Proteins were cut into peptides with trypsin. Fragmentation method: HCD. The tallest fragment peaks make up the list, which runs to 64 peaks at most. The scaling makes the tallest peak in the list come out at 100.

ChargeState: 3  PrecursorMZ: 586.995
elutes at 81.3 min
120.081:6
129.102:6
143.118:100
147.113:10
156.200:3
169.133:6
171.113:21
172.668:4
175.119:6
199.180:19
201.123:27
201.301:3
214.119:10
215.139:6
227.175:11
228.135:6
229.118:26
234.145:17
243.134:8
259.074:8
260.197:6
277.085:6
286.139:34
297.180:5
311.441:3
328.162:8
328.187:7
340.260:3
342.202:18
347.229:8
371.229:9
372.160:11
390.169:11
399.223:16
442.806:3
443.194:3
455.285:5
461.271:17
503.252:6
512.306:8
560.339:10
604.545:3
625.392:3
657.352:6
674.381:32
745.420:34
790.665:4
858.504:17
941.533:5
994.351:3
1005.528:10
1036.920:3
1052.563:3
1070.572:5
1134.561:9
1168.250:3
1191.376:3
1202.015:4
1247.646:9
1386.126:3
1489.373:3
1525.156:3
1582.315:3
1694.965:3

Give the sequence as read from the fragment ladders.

Precursor m/z 586.995 at 3+ works out to 1757.963 Da neutral mass.

From the C-terminus, the y series, with water plus one proton (19.018) as its origin:
y1 147.113: +128.095 = K
y2 234.145: +87.032 = S
y3 347.229: +113.084 = L/I
y4 461.271: +114.042 = N
y5 560.339: +99.068 = V
y6 674.381: +114.042 = N
y7 745.420: +71.039 = A
y8 858.504: +113.084 = L/I
Step from the last y ion to MH+: 900.47 = an open gap

b series | from N-terminus | start H+ (1.007):
b2 171.113: +170.106 = a mass that would fit A + V, or G + L/I
b3 286.139: +115.026 = D
b4 399.223: +113.084 = L/I
b5 512.306: +113.083 = L/I
b6 625.392: +113.086 = L/I

b 625.392 plus y 858.504 differs from the neutral mass plus two protons by 276.08 = a mass that would fit E + M(+15.99)

Reading, N- to C-terminus: (170.106 Da)DLLL(276.08 Da)LANVNLSK (unresolved stretches are given as masses). Mass does not tell L from I, so L stands for either.

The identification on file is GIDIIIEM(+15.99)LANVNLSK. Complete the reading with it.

170.106 = GI (calculated 170.106)
276.08 = EM(+15.99) (calculated 276.078)
Calculated mass 1757.960 Da; observed 1757.963 Da.

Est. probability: 0.99
Fragment annotation: 129.102 -> y1-H2O | 143.118 -> a2 | 147.113 -> y1 | 171.113 -> b2 | 199.180 -> int. II-CO | 201.123 -> int. LS | 214.119 -> int. NV | 215.139 -> int. IE-CO | 227.175 -> int. II | 228.135 -> int. NL | 229.118 -> int. ID | 234.145 -> y2 | 243.134 -> int. IE | 259.074 -> int. EM(+15.99)-H2O | 277.085 -> int. EM(+15.99) | 286.139 -> b3 | 328.162 -> int. NVN | 340.260 -> int. III | 342.202 -> int. IDI | 347.229 -> y3 | 371.229 -> a4 | 372.160 -> int. IEM(+15.99)-H2O | 390.169 -> int. IEM(+15.99) | 399.223 -> b4 | 455.285 -> int. IDII | 461.271 -> y4 | 503.252 -> int. IIEM(+15.99) | 512.306 -> b5 | 560.339 -> y5 | 625.392 -> b6 | 657.352 -> y6-NH3 | 674.381 -> y6 | 745.420 -> y7 | 858.504 -> y8